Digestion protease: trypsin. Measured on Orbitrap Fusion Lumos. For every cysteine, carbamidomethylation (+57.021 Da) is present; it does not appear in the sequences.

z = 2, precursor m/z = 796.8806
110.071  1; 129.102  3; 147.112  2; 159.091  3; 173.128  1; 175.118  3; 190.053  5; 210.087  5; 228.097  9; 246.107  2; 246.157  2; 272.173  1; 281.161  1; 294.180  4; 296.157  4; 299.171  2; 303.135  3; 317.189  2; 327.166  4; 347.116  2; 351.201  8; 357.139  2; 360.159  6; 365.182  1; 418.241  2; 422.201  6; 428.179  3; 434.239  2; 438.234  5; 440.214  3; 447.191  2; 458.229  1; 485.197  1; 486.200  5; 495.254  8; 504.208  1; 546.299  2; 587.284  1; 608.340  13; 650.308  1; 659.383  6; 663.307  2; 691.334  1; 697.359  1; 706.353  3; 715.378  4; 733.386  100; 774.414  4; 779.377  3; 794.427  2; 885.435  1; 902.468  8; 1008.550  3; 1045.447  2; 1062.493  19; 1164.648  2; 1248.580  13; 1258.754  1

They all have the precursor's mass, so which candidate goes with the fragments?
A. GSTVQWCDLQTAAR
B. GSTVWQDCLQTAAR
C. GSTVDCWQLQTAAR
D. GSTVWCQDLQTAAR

D, which is GSTVWCQDLQTAAR.

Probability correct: 99%
Marked peaks: 175.12 [y_1] | 246.16 [y_2] | 317.19 [y_3] | 418.24 [y_4] | 546.30 [y_5] | 659.38 [y_6] | 774.41 [y_7] | 902.47 [y_8] | 1062.49 [y_9] | 1248.58 [y_10] | 246.11 [b_3] | 885.44 [y_8-NH3] | 228.10 [b_3-H2O] | 327.17 [b_4-H2O] | 159.09 [immonium W]